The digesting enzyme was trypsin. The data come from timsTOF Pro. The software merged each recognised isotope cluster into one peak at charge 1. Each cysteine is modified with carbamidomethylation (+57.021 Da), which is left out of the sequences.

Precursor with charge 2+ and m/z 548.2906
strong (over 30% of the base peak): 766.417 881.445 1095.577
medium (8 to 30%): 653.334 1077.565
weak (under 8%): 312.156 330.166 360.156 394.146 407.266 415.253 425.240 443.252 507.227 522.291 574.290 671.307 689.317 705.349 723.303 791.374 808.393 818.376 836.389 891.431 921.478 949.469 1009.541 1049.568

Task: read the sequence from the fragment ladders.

For the precursor at m/z 548.2906 in charge state 2+, the neutral mass is 1094.567 Da.

y-ion ladder, read starting at the C-terminus, from H2O plus a proton (19.018):
y 407.266: +388.248 = residues left unassigned
y 522.291: +115.025 = D
y 653.334: +131.043 = M
y 766.417: +113.083 = L/I
y 881.445: +115.028 = D
Step from the final y ion to the whole peptide (MH+): 214.13 = a gap that may be L/I + T (this step gives no order)

Take a proton (1.007) as the start and read the b series from the N-terminus:
b 330.166: +329.159 = residues left unassigned
b 443.252: +113.086 = L/I
b 574.290: +131.038 = M
b 689.317: +115.027 = D
b 836.389: +147.072 = F
b 949.469: +113.080 = L/I
Subtracting water and the last b ion from MH+: 128.09 = K

These steps get as far as [214.13]DLMDFLK, leaving the gaps open. Read L as L or I.

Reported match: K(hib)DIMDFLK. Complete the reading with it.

- K(hib): calculated 214.132, observed 214.13
Calculated mass 1094.568 Da; observed 1094.567 Da.

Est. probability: 90%
Matched peaks:
b2-H2O 312.16
b2 330.17
MDF internal 394.15
y3 407.27
a3 415.25
b3-H2O 425.24
b3 443.25
IMDF internal 507.23
y4 522.29
b4 574.29
y5 653.33
b5-H2O 671.31
b5 689.32
y6 766.42
a6 808.39
b6-H2O 818.38
b6 836.39
y7 881.45
a7 921.48
b7 949.47
precursor 1095.58